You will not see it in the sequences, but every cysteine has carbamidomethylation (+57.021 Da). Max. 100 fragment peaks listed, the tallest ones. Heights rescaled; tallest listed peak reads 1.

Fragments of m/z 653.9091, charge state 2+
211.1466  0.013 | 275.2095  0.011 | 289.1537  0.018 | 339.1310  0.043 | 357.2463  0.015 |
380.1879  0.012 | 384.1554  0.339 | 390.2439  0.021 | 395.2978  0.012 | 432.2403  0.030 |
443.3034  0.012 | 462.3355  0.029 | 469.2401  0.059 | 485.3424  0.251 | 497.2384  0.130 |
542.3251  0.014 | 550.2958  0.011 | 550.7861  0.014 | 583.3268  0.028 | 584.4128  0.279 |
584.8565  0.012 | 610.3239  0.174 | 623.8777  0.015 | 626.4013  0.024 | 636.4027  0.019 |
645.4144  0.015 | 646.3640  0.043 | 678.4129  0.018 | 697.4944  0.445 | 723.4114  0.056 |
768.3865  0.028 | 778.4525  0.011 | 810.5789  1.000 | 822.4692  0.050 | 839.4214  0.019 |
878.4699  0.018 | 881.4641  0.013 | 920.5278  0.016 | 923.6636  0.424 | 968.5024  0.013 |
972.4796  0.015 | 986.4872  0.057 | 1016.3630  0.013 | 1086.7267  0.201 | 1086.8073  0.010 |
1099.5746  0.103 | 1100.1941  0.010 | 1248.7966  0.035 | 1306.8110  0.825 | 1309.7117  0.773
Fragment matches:
| m/z | ion |
|---|---|
| 275.2095 | y2 |
| 485.3424 | y4 |
| 584.4128 | y5 |
| 697.4944 | y6 |
| 810.5789 | y7 |
| 923.6636 | y8 |
| 462.3355 | y8 2+ |
| 1086.7267 | y9 |
| 384.1554 | b3 |
| 497.2384 | b4 |
| 610.3239 | b5 |
| 723.4114 | b6 |
| 822.4692 | b7 |
| 469.2401 | a4 |
| 1306.8110 | precursor |
Sequence: GYYIIIVPLKK (confident)
Mods: none
Elemental formula: C66H107N13O14
Theoretical neutral mass: 1305.8060 Da
Error: -1.8 ppm
Intensity explained: 74%
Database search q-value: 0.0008
Order taken from the database: G1-Y2, P8-L9

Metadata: Source organism: Mus musculus. Sample conditions: material: kidney. Peptides were generated by digestion with trypsin. MS/MS acquired on timsTOF Pro. Fragment m/z values are singly charged equivalents where a charge could be assigned, and as recorded otherwise.